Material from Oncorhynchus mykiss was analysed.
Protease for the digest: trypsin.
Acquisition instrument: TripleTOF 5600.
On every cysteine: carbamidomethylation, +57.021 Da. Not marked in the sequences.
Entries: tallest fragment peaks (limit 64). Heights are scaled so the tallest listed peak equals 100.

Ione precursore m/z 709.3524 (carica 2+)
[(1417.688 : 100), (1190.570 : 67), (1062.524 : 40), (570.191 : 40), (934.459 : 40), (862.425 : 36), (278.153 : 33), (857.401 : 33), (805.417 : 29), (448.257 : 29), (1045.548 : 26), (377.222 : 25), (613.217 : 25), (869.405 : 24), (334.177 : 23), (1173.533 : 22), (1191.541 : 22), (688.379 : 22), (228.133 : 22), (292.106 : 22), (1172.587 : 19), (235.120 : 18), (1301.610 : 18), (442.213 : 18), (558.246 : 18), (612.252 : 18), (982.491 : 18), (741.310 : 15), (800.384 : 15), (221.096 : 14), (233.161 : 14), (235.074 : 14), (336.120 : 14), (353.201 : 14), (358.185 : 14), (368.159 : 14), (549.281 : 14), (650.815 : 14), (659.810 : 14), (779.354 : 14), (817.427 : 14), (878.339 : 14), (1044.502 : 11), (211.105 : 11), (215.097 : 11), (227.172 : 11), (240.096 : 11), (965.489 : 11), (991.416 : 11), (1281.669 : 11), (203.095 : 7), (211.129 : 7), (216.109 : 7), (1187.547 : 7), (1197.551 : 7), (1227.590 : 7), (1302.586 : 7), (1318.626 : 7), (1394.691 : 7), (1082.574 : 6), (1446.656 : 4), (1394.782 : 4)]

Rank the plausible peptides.
VQQQEDEIAVMK [confident]

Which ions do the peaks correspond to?
211.105	b2-NH3
228.133	b2
278.153	y2
377.222	y3
448.257	y4
650.815	y11-H2O 2+
659.810	y11 2+
805.417	y7
934.459	y8
1044.502	y9-H2O
1062.524	y9
1173.533	y10-NH3
1190.570	y10
1301.610	y11-NH3
1318.626	y11
1417.688	p

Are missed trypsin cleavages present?
No, none.